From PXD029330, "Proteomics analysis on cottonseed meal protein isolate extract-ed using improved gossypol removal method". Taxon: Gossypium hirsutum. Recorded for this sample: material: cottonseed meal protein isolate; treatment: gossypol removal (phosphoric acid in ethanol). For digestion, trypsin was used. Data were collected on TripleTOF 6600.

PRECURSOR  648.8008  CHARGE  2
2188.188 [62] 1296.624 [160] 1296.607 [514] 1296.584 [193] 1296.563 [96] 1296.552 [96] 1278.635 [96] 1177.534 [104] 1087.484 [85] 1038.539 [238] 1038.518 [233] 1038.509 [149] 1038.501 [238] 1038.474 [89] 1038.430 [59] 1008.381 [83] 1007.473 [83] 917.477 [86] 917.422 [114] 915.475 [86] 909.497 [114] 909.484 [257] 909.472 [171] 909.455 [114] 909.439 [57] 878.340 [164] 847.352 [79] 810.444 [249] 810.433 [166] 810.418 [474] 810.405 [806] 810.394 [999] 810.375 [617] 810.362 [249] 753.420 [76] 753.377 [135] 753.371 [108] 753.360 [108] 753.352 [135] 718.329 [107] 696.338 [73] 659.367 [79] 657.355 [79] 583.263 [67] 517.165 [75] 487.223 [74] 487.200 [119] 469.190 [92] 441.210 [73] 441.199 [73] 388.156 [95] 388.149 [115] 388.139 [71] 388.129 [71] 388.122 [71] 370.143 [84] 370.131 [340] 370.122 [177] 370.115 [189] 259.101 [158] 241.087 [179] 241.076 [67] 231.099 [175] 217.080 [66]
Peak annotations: 753.377 y7, 810.394 y8, 909.472 y9, 1038.509 y10, 388.139 b3, 487.200 b4, 370.122 b3-H2O, 469.190 b4-H2O, 231.099 a2
Possible identities:
* EEEVGGDYASIK (0.90)
Modifications: none; Calculated mass: 1295.5881 Da; Matched intensity: 19%